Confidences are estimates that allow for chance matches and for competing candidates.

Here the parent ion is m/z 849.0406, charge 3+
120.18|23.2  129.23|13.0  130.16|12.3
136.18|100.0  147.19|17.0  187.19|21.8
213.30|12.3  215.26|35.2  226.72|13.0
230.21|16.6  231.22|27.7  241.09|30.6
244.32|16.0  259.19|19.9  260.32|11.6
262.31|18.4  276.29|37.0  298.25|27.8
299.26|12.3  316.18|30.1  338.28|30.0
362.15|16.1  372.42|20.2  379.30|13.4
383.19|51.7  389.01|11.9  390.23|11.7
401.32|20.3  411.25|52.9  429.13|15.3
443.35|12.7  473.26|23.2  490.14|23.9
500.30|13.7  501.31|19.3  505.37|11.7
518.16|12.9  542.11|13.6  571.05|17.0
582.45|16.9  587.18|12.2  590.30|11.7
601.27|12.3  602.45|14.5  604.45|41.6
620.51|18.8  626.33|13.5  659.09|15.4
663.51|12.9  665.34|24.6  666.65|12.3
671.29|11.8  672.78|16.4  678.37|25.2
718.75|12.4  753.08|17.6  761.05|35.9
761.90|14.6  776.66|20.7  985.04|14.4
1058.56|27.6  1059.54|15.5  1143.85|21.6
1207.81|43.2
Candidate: EEGLMQSC(+57.02)NQMHASYLFQQDK as its M+1 isotope 90%
Calculated monoisotopic mass: 2543.0879 Da; Intensity explained: 43%; Precursor neutral mass: 2544.100 Da (M+1 peak)
Marked peaks:
| m/z | ion |
|---|---|
| 120.18 | immonium F |
| 129.23 | y1-H2O |
| 136.18 | immonium Y |
| 147.19 | y1 |
| 215.26 | b4++ |
| 231.22 | a2 |
| 241.09 | b2-H2O |
| 259.19 | b2 |
| 262.31 | y2 |
| 298.25 | b3-H2O |
| 316.18 | b3 |
| 411.25 | b4-H2O |
| 429.13 | b4 |
| 500.30 | y4-H2O |
| 501.31 | y4-NH3 |
| 518.16 | y4 |
| 665.34 | y5 |
| 671.29 | b6-NH3 |
| 1058.56 | y17++ |
| 1143.85 | y19++ |
| 1207.81 | y20++ |

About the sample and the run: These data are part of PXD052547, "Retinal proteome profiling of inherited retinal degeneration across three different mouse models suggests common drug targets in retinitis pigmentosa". Sample origin: Mus musculus. Protein cleavage by trypsin. Measured on Orbitrap Fusion Lumos (HCD). Fragment tolerance: 0.5 m/z.